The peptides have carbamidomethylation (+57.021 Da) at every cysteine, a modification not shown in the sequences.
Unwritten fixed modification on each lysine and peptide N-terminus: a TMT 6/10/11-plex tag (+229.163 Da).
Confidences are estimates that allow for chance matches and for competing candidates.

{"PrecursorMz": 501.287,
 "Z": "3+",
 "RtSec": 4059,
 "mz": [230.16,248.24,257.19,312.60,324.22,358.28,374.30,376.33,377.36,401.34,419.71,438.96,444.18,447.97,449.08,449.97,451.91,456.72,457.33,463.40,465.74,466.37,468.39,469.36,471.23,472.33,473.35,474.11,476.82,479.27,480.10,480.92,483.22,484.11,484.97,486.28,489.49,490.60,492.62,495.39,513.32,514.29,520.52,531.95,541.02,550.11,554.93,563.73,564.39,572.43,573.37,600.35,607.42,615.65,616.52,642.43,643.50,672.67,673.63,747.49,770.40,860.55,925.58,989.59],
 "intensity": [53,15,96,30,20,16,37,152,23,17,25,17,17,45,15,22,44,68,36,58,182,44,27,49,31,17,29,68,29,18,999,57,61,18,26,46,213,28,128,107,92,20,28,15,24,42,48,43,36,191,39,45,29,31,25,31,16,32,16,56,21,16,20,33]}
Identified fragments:
y1+	376.33
y2+	513.32
y2++	257.19
y3+	642.43
y5++	451.91
b2+	471.23
b3+	600.35
b4+	747.49
b4++	374.30
b5+	860.55
b6+	989.59
a3+	572.43
y1+ isotope	377.36
y2+ isotope	514.29
y3+ isotope	643.50
First choice: QIEM(ox)LEHK
Confidence: 0.99
Chemical formula: C60[13C]8H114N14[15N]2O19S
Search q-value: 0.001
Protein match: IQ motif and SEC7 domain-containing protein 3 (Iqsec3, Q3TES0)
Residues: 298-305
Residues the ladder does not order: Q1-I2

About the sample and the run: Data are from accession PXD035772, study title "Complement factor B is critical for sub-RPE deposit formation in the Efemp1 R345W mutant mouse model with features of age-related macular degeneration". The biological source of the sample is Mus musculus. The digest was prepared with trypsin. Measured on Orbitrap Fusion Lumos (CID). Fragment masses are of low resolution, good to about 0.5 m/z.